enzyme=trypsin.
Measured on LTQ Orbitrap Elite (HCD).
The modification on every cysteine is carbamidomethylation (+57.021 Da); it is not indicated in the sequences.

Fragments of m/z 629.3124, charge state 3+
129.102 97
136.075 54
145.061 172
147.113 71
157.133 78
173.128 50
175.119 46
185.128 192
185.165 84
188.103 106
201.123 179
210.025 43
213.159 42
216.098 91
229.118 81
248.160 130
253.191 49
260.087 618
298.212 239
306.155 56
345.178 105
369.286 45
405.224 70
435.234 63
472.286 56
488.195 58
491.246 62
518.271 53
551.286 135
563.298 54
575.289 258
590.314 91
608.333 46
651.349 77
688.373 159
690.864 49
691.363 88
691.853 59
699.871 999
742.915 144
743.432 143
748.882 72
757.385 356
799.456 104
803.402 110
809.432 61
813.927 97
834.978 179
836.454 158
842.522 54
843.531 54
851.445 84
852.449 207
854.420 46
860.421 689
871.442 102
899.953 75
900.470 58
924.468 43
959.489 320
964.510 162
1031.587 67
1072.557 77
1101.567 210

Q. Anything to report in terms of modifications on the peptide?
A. The answer is no.

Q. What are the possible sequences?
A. SGDIDPSIHQFVVNETK, 99%

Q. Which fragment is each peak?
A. y1-18 (129.102); b2 (145.061); y1 (147.113); SI-28 internal (173.128); SI internal (201.123); DI internal (229.118); y2 (248.160); b3 (260.087); PSIH internal (435.234); b5 (488.195); y4 (491.246); y9^2 (551.286); y5 (590.314); y11^2 (651.349); y12-18^2 (690.864); y12-17^2 (691.363); y12^2 (699.871); y13^2 (757.385); y14^2 (813.927); y7 (836.454); y15^2 (871.442); y16^2 (899.953); y8 (964.510); y9 (1101.567)

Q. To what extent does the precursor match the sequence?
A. We calculate m/z 629.3145, so the error is -3.4 ppm.